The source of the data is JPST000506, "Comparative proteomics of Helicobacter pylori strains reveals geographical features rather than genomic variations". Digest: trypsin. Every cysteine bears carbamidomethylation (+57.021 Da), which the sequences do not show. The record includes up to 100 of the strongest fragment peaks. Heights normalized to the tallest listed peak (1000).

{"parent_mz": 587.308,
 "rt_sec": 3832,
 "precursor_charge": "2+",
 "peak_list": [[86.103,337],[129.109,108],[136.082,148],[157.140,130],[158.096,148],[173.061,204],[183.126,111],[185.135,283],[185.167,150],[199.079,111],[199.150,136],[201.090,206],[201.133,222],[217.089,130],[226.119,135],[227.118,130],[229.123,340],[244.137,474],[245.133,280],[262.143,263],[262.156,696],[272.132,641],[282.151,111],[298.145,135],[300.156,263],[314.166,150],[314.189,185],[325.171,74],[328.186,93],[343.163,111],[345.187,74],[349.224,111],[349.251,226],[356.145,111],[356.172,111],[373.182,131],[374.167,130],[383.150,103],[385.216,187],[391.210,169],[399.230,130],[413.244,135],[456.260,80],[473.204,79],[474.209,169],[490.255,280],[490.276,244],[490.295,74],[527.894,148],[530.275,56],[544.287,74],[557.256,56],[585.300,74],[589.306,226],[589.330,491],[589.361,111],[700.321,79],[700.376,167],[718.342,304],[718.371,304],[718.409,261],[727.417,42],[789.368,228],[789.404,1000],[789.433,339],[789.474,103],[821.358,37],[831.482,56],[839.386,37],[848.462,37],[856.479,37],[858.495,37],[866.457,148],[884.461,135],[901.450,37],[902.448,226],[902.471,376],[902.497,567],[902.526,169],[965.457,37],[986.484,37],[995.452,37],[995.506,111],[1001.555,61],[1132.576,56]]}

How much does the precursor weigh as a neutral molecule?
1172.601 Da; that is (m/z − 1.00728) times 2.

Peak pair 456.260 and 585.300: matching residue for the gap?
With a residue mass of 129.043, glutamate (E) matches the gap of 129.040.

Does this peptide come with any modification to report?
Yes, it has deamidation on N1.

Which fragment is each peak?
y2 +SR	262.156
y3 +E	391.210
y4 +V	490.255
y5 +V	589.330
y6 +E	718.371
y7 +A	789.404
y8 +L	902.497
y9 +V	1001.555
b2 +N[+0.9840]G	173.061
b3 +V	272.132
b4 +L	385.216
b5 +A	456.260
b6 +E	585.300
y1-17	158.096
y2-17	245.133
y3-18	373.182
y3-17	374.167
y6-18	700.376
y8-18	884.461
a3	244.137
int. AEV-18	282.151
int. AEV	300.156
int. EVV	328.186
int. AEVV	399.230
int. VLAE	413.244

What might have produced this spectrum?
N[+0.9840]GVLAEVVESR
How sure: secure, 98%
Could also be: none in contention

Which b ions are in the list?
b2, b3, b4, b5 and b6.